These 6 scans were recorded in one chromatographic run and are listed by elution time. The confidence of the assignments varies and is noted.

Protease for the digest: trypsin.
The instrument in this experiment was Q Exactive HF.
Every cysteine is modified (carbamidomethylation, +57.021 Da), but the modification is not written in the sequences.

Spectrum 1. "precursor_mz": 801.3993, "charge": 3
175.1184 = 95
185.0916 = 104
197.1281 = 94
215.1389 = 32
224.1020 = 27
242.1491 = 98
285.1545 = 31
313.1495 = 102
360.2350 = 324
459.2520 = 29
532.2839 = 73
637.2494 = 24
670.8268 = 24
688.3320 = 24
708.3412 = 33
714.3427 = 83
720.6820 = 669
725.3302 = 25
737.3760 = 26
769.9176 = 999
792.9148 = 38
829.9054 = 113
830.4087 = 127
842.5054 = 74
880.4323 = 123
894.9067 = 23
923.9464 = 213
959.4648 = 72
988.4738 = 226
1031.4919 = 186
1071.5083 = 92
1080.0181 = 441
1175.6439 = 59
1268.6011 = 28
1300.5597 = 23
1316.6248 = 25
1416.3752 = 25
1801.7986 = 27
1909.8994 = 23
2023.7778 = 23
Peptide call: AAVPSGASTGENEALELRDGDKGR via the M+2 peak (0.90)
Theoretical neutral mass: 2399.1677 Da | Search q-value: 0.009
Peak identities: y1 (175.12), y3 (360.24), y5 (532.28), y15^2 (829.91), y16^2 (880.43), y17^2 (923.95), y18^2 (959.46), y20^2 (1031.49), y21^2 (1080.02), b3 (242.15), y21-NH3^2 (1071.51), int. PSGA (313.15), y15^2 iso1 (830.41)

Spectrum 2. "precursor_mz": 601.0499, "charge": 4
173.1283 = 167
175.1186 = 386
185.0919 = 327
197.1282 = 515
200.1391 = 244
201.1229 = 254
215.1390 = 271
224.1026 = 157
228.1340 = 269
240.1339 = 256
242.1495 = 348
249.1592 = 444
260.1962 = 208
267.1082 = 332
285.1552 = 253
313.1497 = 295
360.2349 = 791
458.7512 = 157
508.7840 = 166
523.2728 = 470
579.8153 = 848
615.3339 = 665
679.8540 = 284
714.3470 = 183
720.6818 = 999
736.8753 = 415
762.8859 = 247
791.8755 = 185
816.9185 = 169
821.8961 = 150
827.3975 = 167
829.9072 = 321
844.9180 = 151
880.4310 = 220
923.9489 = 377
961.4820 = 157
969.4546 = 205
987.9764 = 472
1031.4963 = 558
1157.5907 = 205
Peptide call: AAVPSGASTGENEALELRDGDKGR via the M+1 peak (0.99)
Theoretical neutral mass: 2399.1677 Da | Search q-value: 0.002
Peak identities: y1 (175.12), y3 (360.23), y8^2 (458.75), y9^2 (523.27), y10^2 (579.82), y11^2 (615.33), y12^2 (679.85), y13^2 (736.88), y15^2 (829.91), y16^2 (880.43), y17^2 (923.95), y19^2 (987.98), y20^2 (1031.50), b3 (242.15), int. PS (185.09), int. VP (197.13), int. PSGA (313.15)

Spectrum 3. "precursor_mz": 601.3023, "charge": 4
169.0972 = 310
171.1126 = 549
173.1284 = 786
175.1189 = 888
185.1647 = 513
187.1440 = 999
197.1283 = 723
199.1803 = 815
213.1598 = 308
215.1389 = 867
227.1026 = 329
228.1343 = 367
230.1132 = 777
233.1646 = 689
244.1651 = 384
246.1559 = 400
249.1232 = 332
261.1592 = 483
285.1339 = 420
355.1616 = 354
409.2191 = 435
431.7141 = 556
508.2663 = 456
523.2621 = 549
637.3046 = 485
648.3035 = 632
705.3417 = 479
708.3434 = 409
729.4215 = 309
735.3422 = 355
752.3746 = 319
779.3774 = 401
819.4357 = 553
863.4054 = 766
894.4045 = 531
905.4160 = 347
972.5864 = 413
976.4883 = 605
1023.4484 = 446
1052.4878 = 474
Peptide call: QLFHPEQLISGKEDAANNYAR via the M+1 peak (0.80) / QLFHPEQ[Deamidated]LISGKEDAANNYAR (0.10)
Peak identities (first sequence): y1 (175.12), y2 (246.16), y3 (409.22), y4 (523.26), y5 (637.30), y6 (708.34), y7 (779.38), y8 (894.40), y9 (1023.45), y12^2 (648.30), b6 (752.37), b4-H2O (508.27), b6-NH3 (735.34), b7-NH3 (863.41), b7-H2O^2 (431.71), b8-NH3 (976.49), int. PEQ (355.16)

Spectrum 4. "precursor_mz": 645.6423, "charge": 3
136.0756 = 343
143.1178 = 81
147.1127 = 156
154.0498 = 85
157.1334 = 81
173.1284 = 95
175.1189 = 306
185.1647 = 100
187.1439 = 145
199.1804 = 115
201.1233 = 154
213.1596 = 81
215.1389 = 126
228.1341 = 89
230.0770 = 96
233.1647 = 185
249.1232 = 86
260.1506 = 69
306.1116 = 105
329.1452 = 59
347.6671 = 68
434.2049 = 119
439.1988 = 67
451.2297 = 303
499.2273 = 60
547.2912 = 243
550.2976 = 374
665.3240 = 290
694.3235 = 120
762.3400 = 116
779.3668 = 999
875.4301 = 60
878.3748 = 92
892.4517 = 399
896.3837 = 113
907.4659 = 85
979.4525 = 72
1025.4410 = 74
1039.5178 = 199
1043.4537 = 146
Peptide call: KSMN[Deamidated]IM[Oxidation]SSFVNDLFER (0.45) / KSM[Oxidation]N[Deamidated]IMSSFVNDLFER (0.30) / something else (0.25)
Peak identities (first sequence): y1 (175.12), y3 (451.23), y7 (892.45), y8 (1039.52), b8 (896.38), b9 (1043.45), y3-NH3 (434.20), y4-NH3 (547.29), y7-NH3 (875.43), b8-H2O (878.37), b9-CH4SO (979.45), b9-H2O (1025.44), int. VND (329.15)

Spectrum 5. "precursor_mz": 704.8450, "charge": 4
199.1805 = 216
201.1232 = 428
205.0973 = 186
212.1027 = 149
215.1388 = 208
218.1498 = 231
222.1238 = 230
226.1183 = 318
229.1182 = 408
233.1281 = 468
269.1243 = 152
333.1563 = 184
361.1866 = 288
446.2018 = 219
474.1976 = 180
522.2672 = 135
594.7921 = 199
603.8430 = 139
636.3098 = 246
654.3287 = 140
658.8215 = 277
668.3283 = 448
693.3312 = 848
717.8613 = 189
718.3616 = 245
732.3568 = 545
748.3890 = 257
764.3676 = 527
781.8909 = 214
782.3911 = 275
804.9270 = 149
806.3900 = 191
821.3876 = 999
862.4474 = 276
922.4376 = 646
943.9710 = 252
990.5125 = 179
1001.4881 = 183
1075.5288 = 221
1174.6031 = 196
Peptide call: none found

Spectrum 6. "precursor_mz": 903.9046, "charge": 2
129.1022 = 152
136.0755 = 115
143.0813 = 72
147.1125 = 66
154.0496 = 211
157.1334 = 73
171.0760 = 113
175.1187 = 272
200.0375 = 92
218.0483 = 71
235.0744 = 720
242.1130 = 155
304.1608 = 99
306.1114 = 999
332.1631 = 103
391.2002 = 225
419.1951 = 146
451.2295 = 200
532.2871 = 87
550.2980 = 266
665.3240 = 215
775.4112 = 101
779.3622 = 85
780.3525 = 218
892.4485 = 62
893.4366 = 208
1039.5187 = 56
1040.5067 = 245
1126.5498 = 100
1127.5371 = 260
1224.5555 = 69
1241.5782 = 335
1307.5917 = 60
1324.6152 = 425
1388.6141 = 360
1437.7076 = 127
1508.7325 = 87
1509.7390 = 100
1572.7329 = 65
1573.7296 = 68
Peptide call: SM[Oxidation]NIMSSFVN[Deamidated]DLFER (0.65) / SM[Oxidation]N[Deamidated]IMSSFVNDLFER (0.25)
Peak identities (first sequence): y1 (175.12), y2 (304.16), y3 (451.23), y7 (893.44), y8 (1040.51), y9 (1127.54), y13 (1572.73), b2 (235.07), b2-CH4SO (171.08), int. MSS (306.11), int. IMS (332.16), int. IMSS (419.20), y13 iso1 (1573.73)